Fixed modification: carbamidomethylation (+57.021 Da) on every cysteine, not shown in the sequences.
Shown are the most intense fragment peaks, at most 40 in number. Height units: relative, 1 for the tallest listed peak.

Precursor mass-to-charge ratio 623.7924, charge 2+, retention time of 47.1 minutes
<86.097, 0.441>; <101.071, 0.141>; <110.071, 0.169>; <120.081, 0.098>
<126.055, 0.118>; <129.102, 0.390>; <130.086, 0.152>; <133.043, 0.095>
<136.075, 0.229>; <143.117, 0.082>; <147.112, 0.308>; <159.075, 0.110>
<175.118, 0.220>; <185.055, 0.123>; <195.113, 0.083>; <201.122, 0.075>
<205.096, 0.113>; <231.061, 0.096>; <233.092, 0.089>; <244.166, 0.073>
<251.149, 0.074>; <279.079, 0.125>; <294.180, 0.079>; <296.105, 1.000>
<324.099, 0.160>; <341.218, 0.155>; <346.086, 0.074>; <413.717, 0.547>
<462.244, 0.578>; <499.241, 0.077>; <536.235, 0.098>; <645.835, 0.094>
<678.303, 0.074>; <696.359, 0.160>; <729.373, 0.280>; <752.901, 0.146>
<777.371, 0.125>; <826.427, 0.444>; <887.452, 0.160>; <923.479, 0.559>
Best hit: CYPPPEDAAVK
Reliability: probable, 85%
Theoretical neutral mass: 1245.5700 Da
Share of listed intensity explained: 60%
Cleavages seen: 4 of 10
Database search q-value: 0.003
Protein match: AP-2 complex subunit alpha-1 (Ap2a1, P17426)
Protein positions: 267-277
Taxon: Mus musculus
Neutral mass: 1245.570 Da
Stretches of unproven order: C1-Y2, P5-V10
Interpreted peaks:
<86.097, 0.441> [n/a]; <101.071, 0.141> [n/a]; <110.071, 0.169> [n/a]; <120.081, 0.098> [n/a]
<126.055, 0.118> [n/a]; <129.102, 0.390> [y1-18]; <130.086, 0.152> [y1-17]; <133.043, 0.095> [a1]
<136.075, 0.229> [immonium Y]; <143.117, 0.082> [n/a]; <147.112, 0.308> [y1]; <159.075, 0.110> [n/a]
<175.118, 0.220> [n/a]; <185.055, 0.123> [n/a]; <195.113, 0.083> [int(PP)]; <201.122, 0.075> [n/a]
<205.096, 0.113> [n/a]; <231.061, 0.096> [n/a]; <233.092, 0.089> [n/a]; <244.166, 0.073> [n/a]
<251.149, 0.074> [n/a]; <279.079, 0.125> [n/a]; <294.180, 0.079> [n/a]; <296.105, 1.000> [a2]
<324.099, 0.160> [b2]; <341.218, 0.155> [n/a]; <346.086, 0.074> [n/a]; <413.717, 0.547> [y8^2+]
<462.244, 0.578> [y9^2+]; <499.241, 0.077> [n/a]; <536.235, 0.098> [int(PPPED)]; <645.835, 0.094> [n/a]
<678.303, 0.074> [n/a]; <696.359, 0.160> [n/a]; <729.373, 0.280> [y7]; <752.901, 0.146> [n/a]
<777.371, 0.125> [n/a]; <826.427, 0.444> [y8]; <887.452, 0.160> [n/a]; <923.479, 0.559> [y9]

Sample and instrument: The sample under study is from Mus musculus. Recorded for this sample: genotype: wild type. Cleavage enzyme: trypsin. Data were collected with HCD fragmentation on Q Exactive Plus.